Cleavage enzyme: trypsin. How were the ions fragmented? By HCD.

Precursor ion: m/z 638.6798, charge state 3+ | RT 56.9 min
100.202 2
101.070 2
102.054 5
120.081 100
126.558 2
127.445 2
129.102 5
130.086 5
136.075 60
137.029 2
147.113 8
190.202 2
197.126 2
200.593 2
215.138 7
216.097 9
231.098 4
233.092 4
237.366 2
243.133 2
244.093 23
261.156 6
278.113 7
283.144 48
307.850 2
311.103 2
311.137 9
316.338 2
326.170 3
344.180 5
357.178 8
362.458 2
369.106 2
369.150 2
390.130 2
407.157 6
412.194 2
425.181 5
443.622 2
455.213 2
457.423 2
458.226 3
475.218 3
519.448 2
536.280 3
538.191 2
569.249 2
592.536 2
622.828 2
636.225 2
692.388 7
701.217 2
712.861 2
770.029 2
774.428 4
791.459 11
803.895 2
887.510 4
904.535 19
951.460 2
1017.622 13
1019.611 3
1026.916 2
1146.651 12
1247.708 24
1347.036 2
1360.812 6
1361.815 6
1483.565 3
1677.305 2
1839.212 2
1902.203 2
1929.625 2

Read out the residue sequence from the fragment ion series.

The 3+ precursor at m/z 638.6798 corresponds to a neutral mass of 1913.018 Da.

y ladder, read from the C-terminal end, beginning with water plus a proton (19.018):
y1 147.113: +128.095 = K
y2 261.156: +114.043 = N
y4 536.280: +275.124 = maybe F + Q, or K + M(+15.99); order not shown
y5 692.388: +156.108 = R
y6 791.459: +99.071 = V
y7 904.535: +113.076 = L/I
y8 1017.622: +113.087 = L/I
y9 1146.651: +129.029 = E
y10 1247.708: +101.057 = T
How far from the last y ion to MH+? 666.32 = unidentified residues

b-ion ladder, read starting at the N-terminus, from a single proton (1.007):
b2 311.137: +310.130 = maybe F + Y; order not shown
b3 425.181: +114.044 = N

Given the precursor mass, the b ion at 425.181 and the y ion at 1247.708 break bonds that are 242.14 apart: maybe E + L/I, or K + N; order not shown

These singly charged ions give only part of the sequence: <gap 310.130>N<gap 242.14>TELLVR<gap 275.124>NK. L is written for L/I.

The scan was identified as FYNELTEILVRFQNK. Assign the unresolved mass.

310.130 Da is FY, whose residues add up to 310.132.
242.14 Da is EL, whose residues add up to 242.127.
275.124 Da is FQ, whose residues add up to 275.127.
Its calculated mass is 1913.005 Da, and the precursor gives 1913.018.

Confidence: 0.99
Explained peaks: 147.113 [y1], 261.156 [y2], 536.280 [y4], 692.388 [y5], 791.459 [y6], 904.535 [y7], 1017.622 [y8], 1146.651 [y9], 1247.708 [y10], 1360.812 [y11], 311.137 [b2], 425.181 [b3], 129.102 [y1-H2O], 130.086 [y1-NH3], 774.428 [y6-NH3], 887.510 [y7-NH3], 283.144 [a2], 197.126 [LT-H2O internal], 215.138 [LT internal], 216.097 [NE-CO internal], 231.098 [TE internal], 243.133 [EL internal], 244.093 [NE internal], 278.113 [YN internal], 326.170 [ELT-H2O internal], 344.180 [ELT internal], 357.178 [NEL internal], 407.157 [YNE internal], 458.226 [NELT internal], 101.070 [imm Q], 102.054 [imm E], 120.081 [imm F], 136.075 [imm Y], 1361.815 [y11 isotope]